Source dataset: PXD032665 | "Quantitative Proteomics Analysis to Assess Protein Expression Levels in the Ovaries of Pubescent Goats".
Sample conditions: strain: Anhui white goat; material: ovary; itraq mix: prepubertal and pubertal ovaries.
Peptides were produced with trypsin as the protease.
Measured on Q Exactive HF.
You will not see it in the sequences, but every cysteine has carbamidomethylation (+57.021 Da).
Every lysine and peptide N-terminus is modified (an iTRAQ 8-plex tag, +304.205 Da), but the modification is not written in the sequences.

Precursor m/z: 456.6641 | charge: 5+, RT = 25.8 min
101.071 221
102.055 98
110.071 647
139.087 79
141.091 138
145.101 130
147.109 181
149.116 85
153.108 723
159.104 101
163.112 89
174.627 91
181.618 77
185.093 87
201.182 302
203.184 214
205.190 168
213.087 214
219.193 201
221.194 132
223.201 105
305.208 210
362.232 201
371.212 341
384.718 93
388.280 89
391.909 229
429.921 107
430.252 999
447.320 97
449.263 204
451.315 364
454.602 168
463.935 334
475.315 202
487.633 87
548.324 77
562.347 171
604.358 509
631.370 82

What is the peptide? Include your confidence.
GLEHKDTVPDQK (98%)

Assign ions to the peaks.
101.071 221 immonium Q
102.055 98 immonium E
110.071 647 immonium H
139.087 79 unassigned
141.091 138 unassigned
145.101 130 unassigned
147.109 181 unassigned
149.116 85 unassigned
153.108 723 unassigned
159.104 101 unassigned
163.112 89 unassigned
174.627 91 unassigned
181.618 77 unassigned
185.093 87 internal PD-CO
201.182 302 unassigned
203.184 214 unassigned
205.190 168 unassigned
213.087 214 internal PD
219.193 201 unassigned
221.194 132 unassigned
223.201 105 unassigned
305.208 210 unassigned
362.232 201 b1
371.212 341 b4++
384.718 93 unassigned
388.280 89 unassigned
391.909 229 b5+++
429.921 107 unassigned
430.252 999 b6+++
447.320 97 a2
449.263 204 unassigned
451.315 364 y1
454.602 168 unassigned
463.935 334 b7+++
475.315 202 b2
487.633 87 unassigned
548.324 77 unassigned
562.347 171 y2-NH3
604.358 509 b3
631.370 82 unassigned